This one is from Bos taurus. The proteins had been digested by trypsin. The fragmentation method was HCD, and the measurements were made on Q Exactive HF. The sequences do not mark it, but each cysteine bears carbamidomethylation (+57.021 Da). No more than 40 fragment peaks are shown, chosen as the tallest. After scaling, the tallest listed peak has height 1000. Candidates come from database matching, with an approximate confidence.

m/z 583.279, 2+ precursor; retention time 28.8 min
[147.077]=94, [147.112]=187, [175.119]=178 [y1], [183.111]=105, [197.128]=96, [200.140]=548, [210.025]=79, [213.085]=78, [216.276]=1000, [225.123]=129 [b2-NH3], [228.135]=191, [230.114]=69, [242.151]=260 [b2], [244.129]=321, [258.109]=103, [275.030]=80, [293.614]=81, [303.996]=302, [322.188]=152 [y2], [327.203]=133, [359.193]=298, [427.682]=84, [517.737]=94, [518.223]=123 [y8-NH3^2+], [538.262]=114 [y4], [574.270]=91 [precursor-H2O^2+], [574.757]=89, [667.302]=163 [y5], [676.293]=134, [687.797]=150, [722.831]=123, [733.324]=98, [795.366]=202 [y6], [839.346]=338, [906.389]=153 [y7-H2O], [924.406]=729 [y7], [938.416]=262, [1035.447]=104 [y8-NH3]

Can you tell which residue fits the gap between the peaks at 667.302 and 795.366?
The gap amounts to 128.064; the matching residue is glutamine (Q) at residue mass 128.059.

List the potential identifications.
LQEQESEFR
How sure: very strong
Lower-ranked matches: none